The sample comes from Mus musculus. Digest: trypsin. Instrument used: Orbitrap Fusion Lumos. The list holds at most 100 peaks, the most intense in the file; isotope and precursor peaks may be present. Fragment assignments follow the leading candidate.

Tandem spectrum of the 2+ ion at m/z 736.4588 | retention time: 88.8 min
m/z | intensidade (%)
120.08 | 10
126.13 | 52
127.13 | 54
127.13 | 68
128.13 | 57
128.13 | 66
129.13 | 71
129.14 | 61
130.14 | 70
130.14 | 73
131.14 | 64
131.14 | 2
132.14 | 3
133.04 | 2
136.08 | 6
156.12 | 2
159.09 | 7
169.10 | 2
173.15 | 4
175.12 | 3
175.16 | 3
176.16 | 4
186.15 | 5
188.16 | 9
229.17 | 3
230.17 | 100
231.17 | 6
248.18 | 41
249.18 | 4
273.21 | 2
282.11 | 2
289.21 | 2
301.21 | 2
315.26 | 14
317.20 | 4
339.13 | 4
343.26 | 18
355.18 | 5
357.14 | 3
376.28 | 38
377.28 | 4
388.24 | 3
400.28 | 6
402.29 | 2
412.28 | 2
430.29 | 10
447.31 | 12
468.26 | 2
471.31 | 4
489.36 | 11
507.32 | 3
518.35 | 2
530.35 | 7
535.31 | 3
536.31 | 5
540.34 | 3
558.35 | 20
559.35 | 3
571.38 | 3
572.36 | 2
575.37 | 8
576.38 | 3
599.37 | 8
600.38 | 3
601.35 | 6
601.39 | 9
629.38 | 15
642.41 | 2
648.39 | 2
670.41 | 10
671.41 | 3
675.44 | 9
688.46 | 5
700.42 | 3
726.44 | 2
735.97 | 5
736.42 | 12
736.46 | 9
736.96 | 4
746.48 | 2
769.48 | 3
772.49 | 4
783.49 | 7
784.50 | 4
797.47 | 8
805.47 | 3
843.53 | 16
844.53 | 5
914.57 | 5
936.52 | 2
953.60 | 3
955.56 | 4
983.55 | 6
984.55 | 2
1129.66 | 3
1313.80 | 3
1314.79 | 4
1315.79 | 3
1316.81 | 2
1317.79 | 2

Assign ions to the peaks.
reporter ion	126.13
reporter ion	127.13
reporter ion	127.13
reporter ion	128.13
reporter ion	128.13
reporter ion	129.13
reporter ion	129.14
reporter ion	130.14
reporter ion	130.14
reporter ion	131.14
reporter ion	131.14
reporter ion iso1	132.14
Imm-W	159.09
whole tag	230.17
whole tag iso1	231.17
a1	315.26
b1	343.26
internal PAW	355.18
y1	376.28
y1 iso1	377.28
a2	402.29
b2-H2O	412.28
b2	430.29
internal PAWI	468.26
y2	489.36
a3	530.35
b3-H2O	540.34
b3	558.35
b3 iso1	559.35
a4	601.39
b4	629.38
y3	675.44
b5	726.44
y4	746.48
a6	769.48
b6	797.47
y5	843.53
y5 iso1	844.53
y6	914.57
a7	955.56
b7	983.55
b7 iso1	984.55
y8	1129.66

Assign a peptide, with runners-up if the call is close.
(tmt)-LSQAPAWIK(tmt)
Confidence in the match: near certain, 99%
Likely co-fragmented peptide: (tmt)-LGAQALLGAAK(tmt), 2+, precursor 735.98. Ions: b2 400.28, y2 447.31, b3 471.31, y3 518.35, y4 575.37, b4 599.37, b5 670.41, y5 688.46, b6 783.49, b8 953.60